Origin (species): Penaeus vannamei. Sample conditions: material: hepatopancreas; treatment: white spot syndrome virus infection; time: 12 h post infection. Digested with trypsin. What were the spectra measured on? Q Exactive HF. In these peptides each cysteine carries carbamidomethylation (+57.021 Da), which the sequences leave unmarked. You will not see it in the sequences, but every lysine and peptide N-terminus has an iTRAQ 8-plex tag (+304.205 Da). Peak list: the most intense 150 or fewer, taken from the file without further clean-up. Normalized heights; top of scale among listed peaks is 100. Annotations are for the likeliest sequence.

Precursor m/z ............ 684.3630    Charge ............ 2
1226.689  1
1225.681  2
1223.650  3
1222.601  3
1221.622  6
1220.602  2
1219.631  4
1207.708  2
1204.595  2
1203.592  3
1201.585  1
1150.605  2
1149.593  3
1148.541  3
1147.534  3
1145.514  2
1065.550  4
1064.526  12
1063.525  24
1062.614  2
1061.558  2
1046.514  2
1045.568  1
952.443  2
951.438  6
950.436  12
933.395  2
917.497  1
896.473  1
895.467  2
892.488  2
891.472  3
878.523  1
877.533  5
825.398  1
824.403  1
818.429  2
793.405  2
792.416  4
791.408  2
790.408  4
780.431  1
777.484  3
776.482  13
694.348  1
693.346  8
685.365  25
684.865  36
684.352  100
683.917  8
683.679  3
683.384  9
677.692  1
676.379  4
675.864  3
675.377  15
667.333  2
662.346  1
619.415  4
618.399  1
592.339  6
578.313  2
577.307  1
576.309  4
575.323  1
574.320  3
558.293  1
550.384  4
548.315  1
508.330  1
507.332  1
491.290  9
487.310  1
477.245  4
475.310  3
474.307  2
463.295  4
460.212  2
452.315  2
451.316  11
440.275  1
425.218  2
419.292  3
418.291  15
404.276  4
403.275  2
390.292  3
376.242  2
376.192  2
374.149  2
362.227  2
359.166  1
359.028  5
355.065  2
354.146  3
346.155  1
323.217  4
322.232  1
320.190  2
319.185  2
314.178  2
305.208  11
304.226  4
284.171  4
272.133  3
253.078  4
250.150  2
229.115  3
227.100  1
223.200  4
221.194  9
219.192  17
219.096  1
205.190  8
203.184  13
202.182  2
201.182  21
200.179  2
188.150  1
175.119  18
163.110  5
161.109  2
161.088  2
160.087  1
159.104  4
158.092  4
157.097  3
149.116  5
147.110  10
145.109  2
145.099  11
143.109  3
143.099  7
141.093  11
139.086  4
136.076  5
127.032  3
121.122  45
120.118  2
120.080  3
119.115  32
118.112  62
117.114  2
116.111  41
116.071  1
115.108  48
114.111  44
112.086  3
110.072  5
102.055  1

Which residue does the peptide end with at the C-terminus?
Arginine, i.e. R.

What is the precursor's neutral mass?
Using (m/z − 1.00728) × 2, the mass is 1366.711 Da.

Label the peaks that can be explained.
y1+ at 175.119 | y3+ at 376.192 | y4+ at 477.245 | y5+ at 576.309 | y6+ at 675.377 | y7+ at 790.408 | y8+ at 950.436 | b1+ at 418.291 | b3+ at 693.346 | b4+ at 792.416 | b5+ at 891.472 | y1-NH3+ at 158.092 | y2-NH3+ at 272.133 | y3-NH3+ at 359.166 | y4-NH3+ at 460.212 | y5-H2O+ at 558.293 | y8-NH3+ at 933.395 | b7-H2O+ at 1061.558 | precursor-NH3++ at 675.864 | imm. R-NH3 at 112.086 | reporter at 114.111 | reporter at 115.108 | reporter at 116.111 | reporter at 117.114 | reporter at 118.112 | reporter at 119.115 | reporter at 120.118 | reporter at 121.122 | b1+ isotope at 419.292 | y5+ isotope at 577.307 | y6+ isotope at 676.379 | b3+ isotope at 694.348 | y7+ isotope at 791.408 | y8+ isotope at 951.438 | y8+ 2nd isotope at 952.443

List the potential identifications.
LCDVVTSNR [0.99]